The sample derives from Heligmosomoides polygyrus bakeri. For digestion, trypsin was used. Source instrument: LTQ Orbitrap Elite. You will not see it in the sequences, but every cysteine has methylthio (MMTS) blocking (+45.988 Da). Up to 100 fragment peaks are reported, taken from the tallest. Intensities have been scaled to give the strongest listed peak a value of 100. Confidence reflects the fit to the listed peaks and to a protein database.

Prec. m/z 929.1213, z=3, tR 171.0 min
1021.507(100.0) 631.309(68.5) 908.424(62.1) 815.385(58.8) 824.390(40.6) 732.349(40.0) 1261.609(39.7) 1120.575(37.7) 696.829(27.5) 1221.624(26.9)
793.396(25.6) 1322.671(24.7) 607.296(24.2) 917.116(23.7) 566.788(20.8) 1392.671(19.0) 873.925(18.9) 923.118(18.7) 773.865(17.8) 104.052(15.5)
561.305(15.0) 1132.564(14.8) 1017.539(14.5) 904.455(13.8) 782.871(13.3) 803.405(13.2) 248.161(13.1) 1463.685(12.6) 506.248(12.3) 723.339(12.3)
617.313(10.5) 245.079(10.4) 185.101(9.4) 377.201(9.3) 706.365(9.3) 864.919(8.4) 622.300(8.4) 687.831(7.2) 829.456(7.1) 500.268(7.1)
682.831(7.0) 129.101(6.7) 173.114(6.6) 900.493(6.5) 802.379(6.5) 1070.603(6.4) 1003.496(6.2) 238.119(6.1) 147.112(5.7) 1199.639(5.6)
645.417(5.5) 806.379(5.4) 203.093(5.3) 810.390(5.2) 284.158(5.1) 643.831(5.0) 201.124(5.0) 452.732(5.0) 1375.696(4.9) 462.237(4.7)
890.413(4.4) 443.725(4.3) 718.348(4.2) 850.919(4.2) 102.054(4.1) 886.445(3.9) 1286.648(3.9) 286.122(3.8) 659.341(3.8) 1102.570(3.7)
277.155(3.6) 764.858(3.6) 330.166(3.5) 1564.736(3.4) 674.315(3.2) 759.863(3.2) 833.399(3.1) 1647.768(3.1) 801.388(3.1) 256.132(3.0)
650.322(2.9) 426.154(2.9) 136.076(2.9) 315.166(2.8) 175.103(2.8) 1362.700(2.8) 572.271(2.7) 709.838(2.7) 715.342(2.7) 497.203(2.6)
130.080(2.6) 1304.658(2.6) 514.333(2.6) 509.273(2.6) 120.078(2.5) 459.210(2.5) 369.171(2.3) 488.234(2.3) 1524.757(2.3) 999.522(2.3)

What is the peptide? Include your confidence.
KGEFVGNATLDEMATTVLDSVTEETK
Estimated probability: 0.99

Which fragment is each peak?
y9 at 1021.507; b12²⁺ at 631.309; y8 at 908.424; b16-H2O²⁺ at 824.390; b14²⁺ at 732.349; b12 at 1261.609; y10 at 1120.575; b13²⁺ at 696.829; y11 at 1221.624; y7 at 793.396; y12 at 1322.671; y5 at 607.296; b11²⁺ at 566.788; b17-H2O²⁺ at 873.925; prec-H2O³⁺ at 923.118; b15-H2O²⁺ at 773.865; imm(M) at 104.052; b5 at 561.305; b11 at 1132.564; b10 at 1017.539; b9 at 904.455; b15²⁺ at 782.871; b8 at 803.405; y2 at 248.161; b14 at 1463.685; y4 at 506.248; b14-H2O²⁺ at 723.339; internal DE at 245.079; y3 at 377.201; y6 at 706.365; b12-H2O²⁺ at 622.300; b13-H2O²⁺ at 687.831; b10-H2O²⁺ at 500.268; y1-H2O at 129.101; y9-H2O at 1003.496; y1 at 147.112; internal TV at 201.124; b9²⁺ at 452.732; y13-H2O at 1375.696; b4 at 462.237; y8-H2O at 890.413; b9-H2O²⁺ at 443.725; imm(E) at 102.054; b9-H2O at 886.445; y10-H2O at 1102.570; internal TLD at 330.166; b15 at 1564.736; b16²⁺ at 833.399; b16-H2O at 1647.768; b3 at 315.166; b7-NH3 at 715.342; y12-H2O at 1304.658; b10²⁺ at 509.273; internal TLDE at 459.210; y4-H2O at 488.234; y14 at 1524.757; b10-H2O at 999.522